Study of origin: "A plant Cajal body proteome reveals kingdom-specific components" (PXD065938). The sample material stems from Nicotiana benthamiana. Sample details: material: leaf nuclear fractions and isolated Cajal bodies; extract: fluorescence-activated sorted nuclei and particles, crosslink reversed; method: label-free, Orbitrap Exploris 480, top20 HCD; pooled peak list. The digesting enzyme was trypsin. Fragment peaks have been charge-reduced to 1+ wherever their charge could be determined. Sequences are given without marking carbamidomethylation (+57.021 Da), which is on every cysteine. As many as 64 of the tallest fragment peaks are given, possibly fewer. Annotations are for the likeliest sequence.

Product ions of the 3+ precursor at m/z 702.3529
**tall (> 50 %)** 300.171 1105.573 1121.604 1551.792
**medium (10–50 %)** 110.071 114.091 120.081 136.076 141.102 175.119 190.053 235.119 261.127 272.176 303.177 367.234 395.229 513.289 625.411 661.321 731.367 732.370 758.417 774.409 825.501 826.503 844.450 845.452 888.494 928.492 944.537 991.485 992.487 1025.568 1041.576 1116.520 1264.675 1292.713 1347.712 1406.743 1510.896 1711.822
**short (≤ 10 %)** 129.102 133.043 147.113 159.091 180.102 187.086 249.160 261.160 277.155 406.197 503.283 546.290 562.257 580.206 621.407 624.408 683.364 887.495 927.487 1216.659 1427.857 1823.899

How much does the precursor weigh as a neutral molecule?
2104.037 Da, found by subtracting 1.00728 from the m/z and multiplying the difference by 3.

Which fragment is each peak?
y1 +R = 175.119 | y2 +Q = 303.177 | y5 +SGD = 562.257 | y6 +V = 661.321 | y7 +I = 774.409 | y8 +L = 887.495 | y10 +PH = 1121.604 | y13 +DGL = 1406.743 | y17 = 1823.899 | b4 = 395.229 | a4 = 367.234 | immonium H = 110.071 | immonium C(cam) = 133.043

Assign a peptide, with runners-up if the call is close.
{"[Gln->pyro-Glu]-QGLLCGSDGLPHLIVSGDQR": "99%"}

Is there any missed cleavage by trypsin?
None.

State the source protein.
Photosystem I reaction center subunit III (LOC104227234, A0A1U7WKB2, Nicotiana sylvestris), residues 133 to 152 (not unique: other genes encoding it, 3).

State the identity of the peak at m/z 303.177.
That's y2 at m/z 303.177, in other words the last 2 residues (QR), charge 1+.